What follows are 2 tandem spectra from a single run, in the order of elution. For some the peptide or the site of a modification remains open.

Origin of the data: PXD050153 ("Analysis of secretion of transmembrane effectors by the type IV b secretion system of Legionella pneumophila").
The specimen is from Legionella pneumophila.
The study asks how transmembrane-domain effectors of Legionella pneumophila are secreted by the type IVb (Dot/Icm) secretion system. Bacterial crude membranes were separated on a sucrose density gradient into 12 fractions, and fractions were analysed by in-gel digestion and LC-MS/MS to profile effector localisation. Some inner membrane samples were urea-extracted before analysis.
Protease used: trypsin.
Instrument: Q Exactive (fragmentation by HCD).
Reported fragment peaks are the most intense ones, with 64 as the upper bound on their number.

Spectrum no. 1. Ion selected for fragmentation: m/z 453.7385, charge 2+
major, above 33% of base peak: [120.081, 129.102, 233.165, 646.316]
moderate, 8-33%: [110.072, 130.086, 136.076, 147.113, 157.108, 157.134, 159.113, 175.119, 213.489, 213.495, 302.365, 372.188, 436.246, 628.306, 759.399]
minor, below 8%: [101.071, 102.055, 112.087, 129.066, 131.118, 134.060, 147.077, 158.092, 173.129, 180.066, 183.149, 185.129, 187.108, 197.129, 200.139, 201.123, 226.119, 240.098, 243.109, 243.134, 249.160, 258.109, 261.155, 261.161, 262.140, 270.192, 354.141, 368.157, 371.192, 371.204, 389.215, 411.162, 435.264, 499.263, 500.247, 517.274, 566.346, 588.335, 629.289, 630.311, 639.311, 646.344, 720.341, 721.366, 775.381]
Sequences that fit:
#1 FLEQQNK (prob. 65%)
#2 FLQEQNK (prob. 25%)
More than one peptide fits the precursor and some of the fragments.
Marked peaks (first sequence): [(101.071, "immonium Q"), (102.055, "immonium E"), (120.081, "immonium F"), (129.102, "y1-H2O"), (130.086, "y1-NH3"), (147.113, "y1"), (233.165, "a2"), (240.098, "internal-EQ-H2O"), (243.109, "internal-QN"), (243.134, "internal-LE"), (258.109, "internal-EQ"), (261.155, "y2"), (261.161, "b2"), (371.192, "internal-LEQ"), (371.204, "y3-H2O"), (372.188, "b3-H2O"), (389.215, "y3"), (499.263, "y4-H2O"), (500.247, "b4-H2O"), (517.274, "y4"), (628.306, "b5-H2O"), (629.289, "b5-NH3"), (646.316, "b5"), (759.399, "y6")]

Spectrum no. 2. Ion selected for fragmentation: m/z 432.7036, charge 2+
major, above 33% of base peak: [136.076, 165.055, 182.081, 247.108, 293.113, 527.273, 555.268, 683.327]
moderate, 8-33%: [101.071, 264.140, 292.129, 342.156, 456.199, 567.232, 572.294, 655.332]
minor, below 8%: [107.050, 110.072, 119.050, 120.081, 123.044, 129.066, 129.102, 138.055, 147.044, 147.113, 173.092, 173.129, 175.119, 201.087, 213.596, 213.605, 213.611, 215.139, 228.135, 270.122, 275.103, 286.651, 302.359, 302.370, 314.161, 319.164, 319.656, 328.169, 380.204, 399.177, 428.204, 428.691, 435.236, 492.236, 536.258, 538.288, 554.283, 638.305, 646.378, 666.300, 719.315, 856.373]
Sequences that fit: unassigned